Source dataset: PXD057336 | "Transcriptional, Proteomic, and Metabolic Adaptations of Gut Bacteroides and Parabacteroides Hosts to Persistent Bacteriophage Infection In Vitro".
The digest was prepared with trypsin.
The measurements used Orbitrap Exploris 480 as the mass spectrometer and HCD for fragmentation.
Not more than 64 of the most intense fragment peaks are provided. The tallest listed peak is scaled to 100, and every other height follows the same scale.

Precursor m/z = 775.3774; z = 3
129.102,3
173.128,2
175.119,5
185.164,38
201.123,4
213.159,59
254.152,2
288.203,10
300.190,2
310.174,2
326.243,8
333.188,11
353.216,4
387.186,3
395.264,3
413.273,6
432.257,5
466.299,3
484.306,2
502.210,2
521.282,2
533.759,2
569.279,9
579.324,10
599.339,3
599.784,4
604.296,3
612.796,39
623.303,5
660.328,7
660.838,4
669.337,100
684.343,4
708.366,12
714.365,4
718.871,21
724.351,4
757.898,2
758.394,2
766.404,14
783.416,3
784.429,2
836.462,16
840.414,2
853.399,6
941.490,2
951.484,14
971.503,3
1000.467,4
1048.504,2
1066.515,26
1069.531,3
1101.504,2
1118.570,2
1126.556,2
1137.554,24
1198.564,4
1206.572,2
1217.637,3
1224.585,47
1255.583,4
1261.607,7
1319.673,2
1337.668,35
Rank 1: VQHGVYVGTQGPTFETPSEYK, 90%
Molecular formula: C105H154N26O34
Theoretical neutral mass: 2323.1121 Da
Precursor error: -0.7 ppm
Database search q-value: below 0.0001
Order taken from the database: V1-V5, G8-T9, P17-E19, Y20-K21
Fragment ions: y1-H2O+ 129.102; y2+ 310.174; b5+ 521.282; y10++ 599.784; y5+ 623.303; b6+ 684.343; y6+ 724.351; b7+ 783.416; y7+ 853.399; b9+ 941.490; y8+ 1000.467; b10+ 1069.531; y9+ 1101.504; b11+ 1126.556; y10+ 1198.564; b12-NH3+ 1206.572; y11+ 1255.583
Likely also present: LVLSADDKEFVGTR (2+), giving y1+ 175.119; b2+ 213.159; b3+ 326.243; y3+ 333.188; b4+ 413.273; y4+ 432.257; y5+ 579.324; b6+ 599.339; y6+ 708.366; b7+ 714.365; y7+ 836.462; y8+ 951.484; b9+ 971.503; y9+ 1066.515; b10+ 1118.570; y10+ 1137.554; b11+ 1217.637; y11+ 1224.585; y12+ 1337.668